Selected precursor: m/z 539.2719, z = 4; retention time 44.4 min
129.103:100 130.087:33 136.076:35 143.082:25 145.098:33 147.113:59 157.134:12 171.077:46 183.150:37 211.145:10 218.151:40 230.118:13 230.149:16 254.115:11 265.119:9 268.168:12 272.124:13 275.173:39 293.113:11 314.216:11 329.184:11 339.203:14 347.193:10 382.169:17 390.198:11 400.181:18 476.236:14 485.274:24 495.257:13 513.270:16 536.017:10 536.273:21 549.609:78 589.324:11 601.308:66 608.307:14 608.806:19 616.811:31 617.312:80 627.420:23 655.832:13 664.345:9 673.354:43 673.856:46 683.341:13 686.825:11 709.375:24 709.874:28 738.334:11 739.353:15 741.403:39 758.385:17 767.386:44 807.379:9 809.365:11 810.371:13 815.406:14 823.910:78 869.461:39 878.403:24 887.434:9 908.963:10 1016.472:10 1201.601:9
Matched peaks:
  129.103 y1-H2O
  130.087 y1-NH3
  136.076 immonium Y
  147.113 y1
  218.151 y2
  230.149 b2
  329.184 y3-H2O
  347.193 y3
  476.236 y4
  589.324 y5
  616.811 y10++
  664.345 y11-H2O++
  673.354 y11++
  673.856 y11++ isotope
  738.334 b6
  809.365 b7
Top candidate: TKYETDAIQRTEELEEAK
Assignment confidence: 0.99
PTMs: none
Chemical formula: C91H148N24O36
Intensity explained: 30%
Bonds covered: 9 of 17
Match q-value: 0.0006
Measured neutral mass: 2153.058 Da

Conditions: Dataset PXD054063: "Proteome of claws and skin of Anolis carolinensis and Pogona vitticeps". The study's record names Anolis carolinensis and Pogona vitticeps. Sample details: material: back skin. Proteins were digested with trypsin. Acquisition details: instrument Orbitrap Exploris 480, fragmentation HCD.